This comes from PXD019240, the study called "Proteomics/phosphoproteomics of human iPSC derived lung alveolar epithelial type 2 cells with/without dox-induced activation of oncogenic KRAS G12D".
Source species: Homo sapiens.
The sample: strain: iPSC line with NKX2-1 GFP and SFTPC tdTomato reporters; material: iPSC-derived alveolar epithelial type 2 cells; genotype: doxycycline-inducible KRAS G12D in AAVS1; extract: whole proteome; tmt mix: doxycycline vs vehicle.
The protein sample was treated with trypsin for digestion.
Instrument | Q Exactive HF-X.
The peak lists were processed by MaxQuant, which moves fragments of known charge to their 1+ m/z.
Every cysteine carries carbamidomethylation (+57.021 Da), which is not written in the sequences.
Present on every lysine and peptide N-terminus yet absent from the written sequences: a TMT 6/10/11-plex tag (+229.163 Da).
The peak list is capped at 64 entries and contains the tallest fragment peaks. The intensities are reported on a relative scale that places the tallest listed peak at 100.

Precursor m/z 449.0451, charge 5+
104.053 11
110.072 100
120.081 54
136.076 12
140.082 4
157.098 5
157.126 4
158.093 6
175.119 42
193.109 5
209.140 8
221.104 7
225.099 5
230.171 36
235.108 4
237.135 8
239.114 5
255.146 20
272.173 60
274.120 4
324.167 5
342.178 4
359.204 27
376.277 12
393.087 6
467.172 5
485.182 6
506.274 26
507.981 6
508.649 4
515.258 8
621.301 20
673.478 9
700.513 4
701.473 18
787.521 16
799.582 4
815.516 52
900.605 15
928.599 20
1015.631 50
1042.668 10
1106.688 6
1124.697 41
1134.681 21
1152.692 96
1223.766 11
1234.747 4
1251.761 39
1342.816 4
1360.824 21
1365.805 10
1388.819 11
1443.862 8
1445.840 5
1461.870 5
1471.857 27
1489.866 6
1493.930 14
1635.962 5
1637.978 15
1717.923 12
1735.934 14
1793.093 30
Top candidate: NKNISHVHTMDFSPR
Confidence: 99%
Modified residues: only the fixed ones; Molecular formula: C92[13C]8H159N27[15N]2O27S; Monoisotopic mass: 2240.1890 Da; Mass error: +0.1 ppm; Protein: U3 small nucleolar RNA-associated protein 18 homolog (UTP18, Q9Y5J1); Protein positions: 518-532; Organism: Homo sapiens; Neutral mass: 2240.189 Da; Order taken from the database: N1-K2
Fragment annotation:
imm. H	110.072
b6	1152.692
y2	272.173
imm. F	120.081
b3	815.516
b5	1015.631
y1	175.119
a6	1124.697
b7	1251.761
whole tag	230.171
y3	359.204
b9-H2O	1471.857
y4	506.274
a8	1360.824
b6-H2O	1134.681
y2-NH3	255.146
b4	928.599
y5	621.301
b2	701.473
a3	787.521
a4	900.605
b11	1735.934
b11-H2O	1717.923
b8	1388.819
imm. M	104.053
a7	1223.766
a2	673.478
internal HV-CO	209.140
internal HV	237.135
internal HT-H2O	221.104
y1-NH3	158.093
b9	1489.866
internal HTMD	485.182
internal SH	225.099
a9	1461.870
internal HT	239.114
internal SHV	324.167
internal FS	235.108
y3-NH3	342.178